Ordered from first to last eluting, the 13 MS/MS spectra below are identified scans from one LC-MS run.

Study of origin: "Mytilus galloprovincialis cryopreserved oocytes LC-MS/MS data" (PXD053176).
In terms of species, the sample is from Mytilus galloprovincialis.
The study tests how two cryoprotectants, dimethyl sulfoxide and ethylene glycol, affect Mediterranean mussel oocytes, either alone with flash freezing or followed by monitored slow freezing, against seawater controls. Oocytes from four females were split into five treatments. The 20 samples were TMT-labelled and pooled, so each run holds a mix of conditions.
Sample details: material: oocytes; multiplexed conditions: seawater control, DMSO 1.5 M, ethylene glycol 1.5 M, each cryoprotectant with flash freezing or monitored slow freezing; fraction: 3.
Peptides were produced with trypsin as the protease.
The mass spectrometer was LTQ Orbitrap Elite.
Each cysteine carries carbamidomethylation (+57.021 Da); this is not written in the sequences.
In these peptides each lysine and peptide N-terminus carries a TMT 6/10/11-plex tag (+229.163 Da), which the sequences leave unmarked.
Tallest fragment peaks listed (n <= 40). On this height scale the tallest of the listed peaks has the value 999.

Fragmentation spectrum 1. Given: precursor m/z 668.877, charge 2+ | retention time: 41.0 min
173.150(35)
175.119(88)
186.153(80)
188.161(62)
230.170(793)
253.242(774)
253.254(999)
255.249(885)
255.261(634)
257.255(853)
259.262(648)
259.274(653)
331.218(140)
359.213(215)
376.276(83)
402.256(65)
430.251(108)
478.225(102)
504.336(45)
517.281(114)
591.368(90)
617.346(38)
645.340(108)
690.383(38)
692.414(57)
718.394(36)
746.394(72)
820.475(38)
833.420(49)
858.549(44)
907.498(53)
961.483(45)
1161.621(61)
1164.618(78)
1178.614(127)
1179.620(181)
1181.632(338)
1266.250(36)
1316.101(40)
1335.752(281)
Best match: EASQTSQK (prob. 90%)
Fragment ions: 230.170 (whole tag), 359.213 (b1), 331.218 (a1), 517.281 (b3), 430.251 (b2), 645.340 (b4), 591.368 (y3), 376.276 (y1), 746.394 (b5), 402.256 (a2), 692.414 (y4), 907.498 (y6), 833.420 (b6), 504.336 (y2), 961.483 (b7), 820.475 (y5), 617.346 (a4), 718.394 (a5)

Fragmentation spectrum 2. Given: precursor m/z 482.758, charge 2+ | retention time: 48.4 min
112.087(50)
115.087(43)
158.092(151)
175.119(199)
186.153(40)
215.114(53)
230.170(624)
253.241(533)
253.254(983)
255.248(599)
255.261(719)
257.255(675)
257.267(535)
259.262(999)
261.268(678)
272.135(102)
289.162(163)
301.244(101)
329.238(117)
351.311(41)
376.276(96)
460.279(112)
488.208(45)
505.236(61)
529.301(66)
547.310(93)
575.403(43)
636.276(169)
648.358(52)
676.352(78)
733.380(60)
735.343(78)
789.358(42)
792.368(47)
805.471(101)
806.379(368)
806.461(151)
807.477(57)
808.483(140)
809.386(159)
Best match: VMSEGGR (prob. 99%)
Fragment ions: 230.170 (whole tag), 175.119 (y1), 636.276 (y6), 289.162 (y3), 158.092 (y1-NH3), 329.238 (b1), 460.279 (b2), 272.135 (y3-NH3), 301.244 (a1), 547.310 (b3), 676.352 (b4), 529.301 (b3-H2O), 505.236 (y5), 733.380 (b5), 215.114 (y2-NH3), 648.358 (a4), 112.087 (R-NH3 immonium), 488.208 (y5-NH3)

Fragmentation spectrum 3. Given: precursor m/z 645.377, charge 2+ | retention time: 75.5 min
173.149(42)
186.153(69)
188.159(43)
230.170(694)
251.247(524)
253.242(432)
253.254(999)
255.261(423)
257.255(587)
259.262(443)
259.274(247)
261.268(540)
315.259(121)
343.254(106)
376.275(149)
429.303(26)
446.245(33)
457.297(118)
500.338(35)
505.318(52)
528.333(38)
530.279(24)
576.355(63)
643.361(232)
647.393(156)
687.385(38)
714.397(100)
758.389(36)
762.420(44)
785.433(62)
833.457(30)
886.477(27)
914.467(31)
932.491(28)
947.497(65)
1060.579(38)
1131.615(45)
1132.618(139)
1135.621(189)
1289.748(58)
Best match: LNADAAEK (prob. 99%)
Fragment ions: 230.170 (whole tag), 643.361 (b4), 647.393 (y4), 376.275 (y1), 315.259 (a1), 457.297 (b2), 343.254 (b1), 714.397 (b5), 947.497 (y7), 576.355 (y3), 785.433 (b6), 1289.748 (parent), 505.318 (y2), 762.420 (y5), 528.333 (b3), 500.338 (a3), 833.457 (y6), 429.303 (a2)

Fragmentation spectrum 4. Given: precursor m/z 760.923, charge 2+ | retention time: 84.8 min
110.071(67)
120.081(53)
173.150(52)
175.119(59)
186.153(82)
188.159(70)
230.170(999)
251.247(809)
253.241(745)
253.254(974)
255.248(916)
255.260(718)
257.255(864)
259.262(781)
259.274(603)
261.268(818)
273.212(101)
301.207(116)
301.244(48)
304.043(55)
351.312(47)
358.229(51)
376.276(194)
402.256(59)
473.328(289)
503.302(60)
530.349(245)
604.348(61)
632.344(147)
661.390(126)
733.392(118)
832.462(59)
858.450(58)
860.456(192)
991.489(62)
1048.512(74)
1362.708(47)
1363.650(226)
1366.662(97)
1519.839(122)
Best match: ATTEEVMGPK (prob. 90%)
Fragment ions: 230.170 (whole tag), 473.328 (y2), 530.349 (y3), 376.276 (y1), 860.456 (b6), 632.344 (b4), 661.390 (y4), 301.207 (b1), 273.212 (a1), 1048.512 (b8), 991.489 (b7), 604.348 (a4), 503.302 (b3), 832.462 (a6), 402.256 (b2)

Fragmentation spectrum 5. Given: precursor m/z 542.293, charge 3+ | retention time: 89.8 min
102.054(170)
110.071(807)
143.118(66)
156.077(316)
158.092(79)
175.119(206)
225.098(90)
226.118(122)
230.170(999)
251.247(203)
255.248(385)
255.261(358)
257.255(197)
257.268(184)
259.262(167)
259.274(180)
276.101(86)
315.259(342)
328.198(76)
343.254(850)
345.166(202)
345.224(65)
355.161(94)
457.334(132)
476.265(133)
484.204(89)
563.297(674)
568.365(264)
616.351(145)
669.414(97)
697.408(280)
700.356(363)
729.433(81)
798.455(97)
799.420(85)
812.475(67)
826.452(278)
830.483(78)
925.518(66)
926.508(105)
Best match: IPQEEVHSMGIR (prob. 99%)
Fragment ions: 230.170 (whole tag), 343.254 (b1), 110.071 (H immonium), 563.297 (y5), 700.356 (y6), 315.259 (a1), 697.408 (b4), 826.452 (b5), 568.365 (b3), 175.119 (y1), 102.054 (E immonium), 476.265 (y4), 226.118 (internal PQ), 798.455 (a5), 669.414 (a4), 355.161 (internal PQE), 225.098 (internal HS), 484.204 (internal PQEE), 276.101 (internal SMG), 799.420 (y7), 158.092 (y1-NH3), 328.198 (y3-NH3), 925.518 (b6), 345.224 (y3)

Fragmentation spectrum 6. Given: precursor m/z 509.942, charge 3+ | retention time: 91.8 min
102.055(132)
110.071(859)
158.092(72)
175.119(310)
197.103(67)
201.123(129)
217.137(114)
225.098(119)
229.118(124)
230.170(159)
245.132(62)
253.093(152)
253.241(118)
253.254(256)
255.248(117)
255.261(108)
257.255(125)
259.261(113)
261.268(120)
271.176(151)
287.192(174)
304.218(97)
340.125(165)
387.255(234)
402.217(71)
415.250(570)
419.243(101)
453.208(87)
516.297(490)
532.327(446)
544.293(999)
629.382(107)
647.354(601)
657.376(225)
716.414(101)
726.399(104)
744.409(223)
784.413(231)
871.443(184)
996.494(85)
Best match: GQEISHDLMLR (prob. 99%)
Fragment ions: 544.293 (b3), 110.071 (H immonium), 647.354 (y5), 415.250 (b2), 516.297 (a3), 532.327 (y4), 175.119 (y1), 387.255 (a2), 784.413 (y6), 657.376 (b4), 744.409 (b5), 871.443 (y7), 287.192 (b1), 340.125 (internal SHD), 230.170 (whole tag), 253.093 (internal HD), 271.176 (y2-NH3), 102.055 (E immonium), 201.123 (internal IS), 229.118 (internal DL), 225.098 (internal SH), 217.137 (internal LM-CO), 629.382 (a4), 726.399 (b5-H2O), 419.243 (y3), 716.414 (a5), 453.208 (internal ISHD), 996.494 (b7), 158.092 (y1-NH3), 402.217 (y3-NH3), 197.103 (internal SH-CO), 245.132 (internal LM)

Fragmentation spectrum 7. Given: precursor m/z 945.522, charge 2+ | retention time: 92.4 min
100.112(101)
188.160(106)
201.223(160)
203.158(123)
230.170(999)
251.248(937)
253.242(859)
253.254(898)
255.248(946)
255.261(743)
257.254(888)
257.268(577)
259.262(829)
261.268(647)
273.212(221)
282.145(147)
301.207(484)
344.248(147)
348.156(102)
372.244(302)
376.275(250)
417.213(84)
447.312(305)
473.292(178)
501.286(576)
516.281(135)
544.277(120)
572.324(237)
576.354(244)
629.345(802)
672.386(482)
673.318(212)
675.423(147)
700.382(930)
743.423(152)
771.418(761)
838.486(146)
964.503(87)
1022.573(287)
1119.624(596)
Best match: AAEAGAAPPSYVEAK (prob. 99%)
Fragment ions: 230.170 (whole tag), 700.382 (b6), 629.345 (b5), 771.418 (b7), 1119.624 (y8), 501.286 (b3), 301.207 (b1), 672.386 (a6), 447.312 (y2), 372.244 (b2), 1022.573 (y7), 376.275 (y1), 576.354 (y3), 572.324 (b4), 273.212 (a1), 673.318 (internal PPSYVE), 473.292 (a3), 743.423 (a7), 675.423 (y4), 344.248 (a2), 282.145 (internal PPS), 838.486 (y5), 544.277 (internal PPSYV), 348.156 (internal PSY)

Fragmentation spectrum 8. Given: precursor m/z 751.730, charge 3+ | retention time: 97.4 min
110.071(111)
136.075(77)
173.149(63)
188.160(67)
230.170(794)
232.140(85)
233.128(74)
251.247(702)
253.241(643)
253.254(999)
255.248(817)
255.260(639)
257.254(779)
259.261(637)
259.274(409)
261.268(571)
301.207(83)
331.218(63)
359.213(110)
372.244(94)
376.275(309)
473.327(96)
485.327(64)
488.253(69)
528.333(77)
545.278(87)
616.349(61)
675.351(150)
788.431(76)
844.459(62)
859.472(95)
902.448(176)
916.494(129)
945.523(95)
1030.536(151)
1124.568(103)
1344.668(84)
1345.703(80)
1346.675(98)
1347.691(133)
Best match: EQTSLAGNVPYSGTENK (prob. 90%)
Fragment ions: 230.170 (whole tag), 376.275 (y1), 1030.536 (b8), 675.351 (b4), 916.494 (b7), 359.213 (b1), 1124.568 (y8), 859.472 (b6), 136.075 (Y immonium), 788.431 (b5), 331.218 (a1)

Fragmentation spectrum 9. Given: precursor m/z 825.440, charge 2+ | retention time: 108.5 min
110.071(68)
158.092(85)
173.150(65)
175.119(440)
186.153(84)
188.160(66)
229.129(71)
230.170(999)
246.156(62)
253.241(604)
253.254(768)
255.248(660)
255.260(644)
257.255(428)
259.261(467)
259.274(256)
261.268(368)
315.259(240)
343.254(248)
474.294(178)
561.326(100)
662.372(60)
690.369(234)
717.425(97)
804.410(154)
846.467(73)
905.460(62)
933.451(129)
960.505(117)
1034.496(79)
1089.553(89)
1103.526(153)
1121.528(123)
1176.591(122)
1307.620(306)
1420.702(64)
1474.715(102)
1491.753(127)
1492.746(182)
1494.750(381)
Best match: LMSENETSLVAAR (prob. 99%)
Fragment ions: 230.170 (whole tag), 175.119 (y1), 1307.620 (y12), 343.254 (b1), 315.259 (a1), 690.369 (b4), 474.294 (b2), 804.410 (b5), 1103.526 (b8-H2O), 933.451 (b6), 1121.528 (b8), 1176.591 (y11), 960.505 (y9), 561.326 (b3), 717.425 (y7), 1089.553 (y10), 158.092 (y1-NH3), 1034.496 (b7), 846.467 (y8), 229.129 (y2-NH3), 246.156 (y2), 905.460 (a6), 662.372 (a4)

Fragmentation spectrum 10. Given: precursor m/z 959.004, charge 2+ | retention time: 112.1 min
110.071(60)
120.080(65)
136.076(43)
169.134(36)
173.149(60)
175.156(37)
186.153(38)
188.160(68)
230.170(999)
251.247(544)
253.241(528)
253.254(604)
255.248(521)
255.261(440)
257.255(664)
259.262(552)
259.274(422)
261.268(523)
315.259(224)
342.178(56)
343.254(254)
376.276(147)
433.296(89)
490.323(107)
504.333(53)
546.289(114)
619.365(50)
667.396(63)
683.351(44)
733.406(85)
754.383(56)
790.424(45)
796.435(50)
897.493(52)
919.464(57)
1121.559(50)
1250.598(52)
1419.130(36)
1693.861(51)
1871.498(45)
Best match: IFENGETTEYAGK (prob. 99%)
Fragment ions: 230.170 (whole tag), 343.254 (b1), 315.259 (a1), 376.276 (y1), 490.323 (b2), 433.296 (y2), 733.406 (b4), 120.080 (F immonium), 667.396 (y4), 919.464 (b6), 504.333 (y3), 897.493 (y6), 1250.598 (b9), 796.435 (y5), 1121.559 (b8), 619.365 (b3), 790.424 (b5), 136.076 (Y immonium)

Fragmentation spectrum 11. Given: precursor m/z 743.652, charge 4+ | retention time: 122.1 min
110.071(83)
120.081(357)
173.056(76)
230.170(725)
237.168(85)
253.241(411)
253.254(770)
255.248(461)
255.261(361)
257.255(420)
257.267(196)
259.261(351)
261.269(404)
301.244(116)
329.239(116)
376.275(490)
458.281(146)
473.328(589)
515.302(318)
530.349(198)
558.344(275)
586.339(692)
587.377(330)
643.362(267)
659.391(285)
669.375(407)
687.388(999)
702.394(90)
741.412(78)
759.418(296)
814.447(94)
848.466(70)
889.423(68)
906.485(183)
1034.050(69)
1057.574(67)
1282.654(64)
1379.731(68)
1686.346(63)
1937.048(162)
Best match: VEGATPPPTKEEIEEFGDGGPK (prob. 99%)
Fragment ions: 687.388 (b5), 230.170 (whole tag), 586.339 (b4), 473.328 (y2), 376.275 (y1), 669.375 (b5-H2O), 120.081 (F immonium), 587.377 (y4), 515.302 (b3), 759.418 (y6), 659.391 (a5), 558.344 (a4), 530.349 (y3), 906.485 (y7), 1937.048 (b14), 458.281 (b2), 301.244 (a1), 329.239 (b1), 814.447 (internal PTKEE), 702.394 (y5), 237.168 (y2++), 741.412 (y6-H2O), 173.056 (internal GD)

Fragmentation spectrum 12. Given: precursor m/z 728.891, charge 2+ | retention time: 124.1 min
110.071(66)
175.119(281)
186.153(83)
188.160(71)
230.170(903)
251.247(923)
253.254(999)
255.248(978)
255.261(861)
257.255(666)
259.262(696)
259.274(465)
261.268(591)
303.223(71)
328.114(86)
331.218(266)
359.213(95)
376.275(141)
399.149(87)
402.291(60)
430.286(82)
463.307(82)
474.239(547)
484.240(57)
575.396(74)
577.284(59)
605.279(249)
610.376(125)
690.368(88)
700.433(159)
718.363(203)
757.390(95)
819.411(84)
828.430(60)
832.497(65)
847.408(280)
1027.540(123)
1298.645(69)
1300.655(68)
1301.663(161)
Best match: EDMLEFSK (prob. 99%)
Fragment ions: 230.170 (whole tag), 474.239 (b2), 847.408 (b5), 331.218 (a1), 605.279 (b3), 718.363 (b4), 376.275 (y1), 610.376 (y3), 359.213 (b1), 690.368 (a4), 819.411 (a5), 463.307 (y2), 577.284 (a3)
Probable co-eluting peptide: TVPDDALLLDR, charge 2, m/z 728.91; its peaks: 175.119 (y1), 430.286 (b2), 700.433 (y6), 757.390 (b5), 828.430 (b6), 1027.540 (y9)

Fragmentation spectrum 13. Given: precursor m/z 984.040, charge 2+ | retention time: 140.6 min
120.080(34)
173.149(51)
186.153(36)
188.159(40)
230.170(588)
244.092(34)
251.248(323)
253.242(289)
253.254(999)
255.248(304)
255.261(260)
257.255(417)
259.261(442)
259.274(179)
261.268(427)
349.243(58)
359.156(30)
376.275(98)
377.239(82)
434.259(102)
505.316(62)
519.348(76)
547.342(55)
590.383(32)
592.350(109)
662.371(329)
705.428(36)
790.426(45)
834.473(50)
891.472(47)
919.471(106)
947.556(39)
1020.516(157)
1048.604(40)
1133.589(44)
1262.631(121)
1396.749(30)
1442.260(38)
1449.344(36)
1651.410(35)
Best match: FGLDQETIEISEK (prob. 99%)
Fragment ions: 230.170 (whole tag), 662.371 (b4), 1020.516 (b7), 1262.631 (b9), 592.350 (y3), 919.471 (b6), 434.259 (b2), 376.275 (y1), 377.239 (b1), 519.348 (a3), 505.316 (y2), 349.243 (a1), 547.342 (b3), 834.473 (y5), 891.472 (a6), 790.426 (b5), 1133.589 (b8), 1048.604 (y7), 947.556 (y6), 705.428 (y4), 120.080 (F immonium), 359.156 (internal QET)